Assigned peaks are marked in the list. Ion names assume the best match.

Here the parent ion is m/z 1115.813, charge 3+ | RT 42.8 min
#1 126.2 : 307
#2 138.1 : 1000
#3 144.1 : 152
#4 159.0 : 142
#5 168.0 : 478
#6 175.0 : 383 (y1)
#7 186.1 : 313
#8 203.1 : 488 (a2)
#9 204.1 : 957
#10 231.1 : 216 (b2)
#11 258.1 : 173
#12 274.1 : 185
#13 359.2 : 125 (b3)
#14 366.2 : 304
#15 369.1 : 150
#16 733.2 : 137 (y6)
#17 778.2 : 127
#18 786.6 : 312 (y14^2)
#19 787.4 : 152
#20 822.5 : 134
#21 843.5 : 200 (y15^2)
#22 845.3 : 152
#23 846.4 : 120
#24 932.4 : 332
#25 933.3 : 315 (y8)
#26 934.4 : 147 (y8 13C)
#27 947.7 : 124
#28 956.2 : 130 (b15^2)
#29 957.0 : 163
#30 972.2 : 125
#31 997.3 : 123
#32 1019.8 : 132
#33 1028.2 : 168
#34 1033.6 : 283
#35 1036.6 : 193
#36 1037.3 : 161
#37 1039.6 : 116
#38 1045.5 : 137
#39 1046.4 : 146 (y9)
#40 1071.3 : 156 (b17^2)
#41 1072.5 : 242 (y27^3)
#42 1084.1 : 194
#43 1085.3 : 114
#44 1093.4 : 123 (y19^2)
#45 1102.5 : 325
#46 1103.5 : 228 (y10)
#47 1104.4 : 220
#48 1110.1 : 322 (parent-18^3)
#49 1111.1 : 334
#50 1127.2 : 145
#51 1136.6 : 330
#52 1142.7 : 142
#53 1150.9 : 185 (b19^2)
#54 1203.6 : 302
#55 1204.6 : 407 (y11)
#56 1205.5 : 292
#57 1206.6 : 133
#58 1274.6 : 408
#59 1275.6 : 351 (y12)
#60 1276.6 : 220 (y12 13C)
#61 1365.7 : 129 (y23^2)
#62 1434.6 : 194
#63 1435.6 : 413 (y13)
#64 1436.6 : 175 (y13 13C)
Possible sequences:
1) MVQEQC[+57.0215]C[+57.0215]HSQ[+0.9840]LEELHC[+57.0215]ATGISLANEQ[+0.9840]DR [0.60]
2) MVQEQC[+57.0215]C[+57.0215]HSQ[+0.9840]LEELHC[+57.0215]ATGISLAN[+0.9840]EQDR [0.25]
Protein: Fibulin-1 (FBLN1, P23142) | Taxon: Homo sapiens | Observed mass: 3344.417 Da

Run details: The sample was prepared from Homo sapiens. CSF (1 mL) taken before anesthetic administration, centrifuged within one hour, stored at -80 °C; label-free LC-MS/MS on an Orbitrap Fusion Lumos. Sample conditions: material: cerebrospinal fluid. Protease for the digest: trypsin. The spectra come from Orbitrap Fusion Lumos, and fragmentation was by HCD. Fragments were measured at unit resolution, so match them within 0.5 m/z.